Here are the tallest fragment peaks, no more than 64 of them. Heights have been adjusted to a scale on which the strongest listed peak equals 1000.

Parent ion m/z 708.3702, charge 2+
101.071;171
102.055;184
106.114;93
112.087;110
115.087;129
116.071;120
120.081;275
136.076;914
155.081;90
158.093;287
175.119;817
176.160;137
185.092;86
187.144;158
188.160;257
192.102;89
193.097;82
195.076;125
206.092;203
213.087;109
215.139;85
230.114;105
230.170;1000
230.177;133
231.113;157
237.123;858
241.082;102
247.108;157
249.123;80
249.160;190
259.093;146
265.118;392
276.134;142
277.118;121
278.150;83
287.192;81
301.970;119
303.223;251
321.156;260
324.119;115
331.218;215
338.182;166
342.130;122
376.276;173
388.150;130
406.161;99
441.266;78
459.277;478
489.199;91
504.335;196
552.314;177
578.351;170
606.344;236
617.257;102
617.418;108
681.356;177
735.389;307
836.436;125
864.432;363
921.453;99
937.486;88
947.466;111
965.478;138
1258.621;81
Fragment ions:
101.07 imm Q
102.06 imm E
112.09 imm R-NH3
120.08 imm F
136.08 imm Y
158.09 y1-NH3
175.12 y1
187.14 internal TI-CO
215.14 internal TI
230.17 cleaved tag
241.08 internal EE-H2O
249.12 internal FE-CO
259.09 internal EE
276.13 internal QF
277.12 internal FE
303.22 a1
321.16 y2-NH3
331.22 b1
338.18 y2
388.15 internal FEE-H2O
406.16 internal FEE
441.27 b2-H2O
459.28 b2
552.31 y4
578.35 a3
606.34 b3
681.36 y5
735.39 b4
836.44 a5
864.43 b5
937.49 a6
947.47 b6-H2O
965.48 b6
Best hit: (tmt)-TQFEETIYR
Match confidence: very high, 99%
PTMs: a TMT 6/10/11-plex tag on the N-terminus
Error: -2.6 ppm
Bonds covered: 8 of 8
Protein's organism: Drosophila melanogaster
Order not fixed by the main ion series: none

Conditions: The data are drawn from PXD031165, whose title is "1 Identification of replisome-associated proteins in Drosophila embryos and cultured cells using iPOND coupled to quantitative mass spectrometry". The sample material stems from Drosophila melanogaster. The sample: material: whole embryos; time: 3-5 h after egg laying (post-MZT); extract: iPOND streptavidin pull-down of EdU-labelled nascent chromatin; multiplexed conditions: EdU pulse and thymidine chase replicates. The protease here was trypsin. How were the ions fragmented? By HCD.